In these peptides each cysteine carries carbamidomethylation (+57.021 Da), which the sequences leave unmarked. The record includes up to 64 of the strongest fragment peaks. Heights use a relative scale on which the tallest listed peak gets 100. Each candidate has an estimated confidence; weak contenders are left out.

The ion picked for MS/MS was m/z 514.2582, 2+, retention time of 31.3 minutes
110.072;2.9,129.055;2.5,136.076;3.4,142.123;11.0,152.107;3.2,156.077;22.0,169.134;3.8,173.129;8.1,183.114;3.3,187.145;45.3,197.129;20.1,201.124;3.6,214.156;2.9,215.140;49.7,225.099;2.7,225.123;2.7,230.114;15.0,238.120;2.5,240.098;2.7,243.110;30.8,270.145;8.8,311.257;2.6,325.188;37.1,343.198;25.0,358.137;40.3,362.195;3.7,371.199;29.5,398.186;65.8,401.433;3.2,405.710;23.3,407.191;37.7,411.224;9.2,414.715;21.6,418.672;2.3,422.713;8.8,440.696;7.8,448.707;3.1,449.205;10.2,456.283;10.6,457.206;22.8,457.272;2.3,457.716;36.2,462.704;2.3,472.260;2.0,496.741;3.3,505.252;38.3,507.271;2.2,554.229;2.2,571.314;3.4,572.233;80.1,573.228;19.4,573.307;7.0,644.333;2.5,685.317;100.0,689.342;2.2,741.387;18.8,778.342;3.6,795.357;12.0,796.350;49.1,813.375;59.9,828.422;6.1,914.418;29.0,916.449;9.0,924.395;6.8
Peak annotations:
- 156.08: y1 +H
- 243.11: y2 +S
- 358.14: y3 +D
- 457.21: y4 +V
- 572.23: y5 +D
- 685.32: y6 +L
- 813.38: y7 +Q
- 407.19: y7^2
- 914.42: y8 +T
- 457.72: y8^2
- 215.14: b2 +LT
- 343.20: b3 +Q
- 456.28: b4 +L
- 571.31: b5 +D
- 225.10: y2-H2O
- 796.35: y7-NH3
- 398.19: y7-H2O^2
- 448.71: y8-H2O^2
- 449.21: y8-NH3^2
- 197.13: b2-H2O
- 325.19: b3-H2O
- 187.15: a2
- 505.25: p-H2O^2
- 230.11: internal-TQ
- 110.07: immonium H
Best hit: LTQLDVDSH
Confidence: 0.99
Modifications: none | Precursor error: +3.6 ppm | Share of listed intensity explained: 75% | From protein: Fanconi anemia core complex-associated protein 20 (FAAP20, Q6NZ36) | Position in protein: 158-166 | Protein's organism: Homo sapiens | Neutral mass: 1026.502 Da

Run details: The material is from Homo sapiens. Fragmentation method: HCD.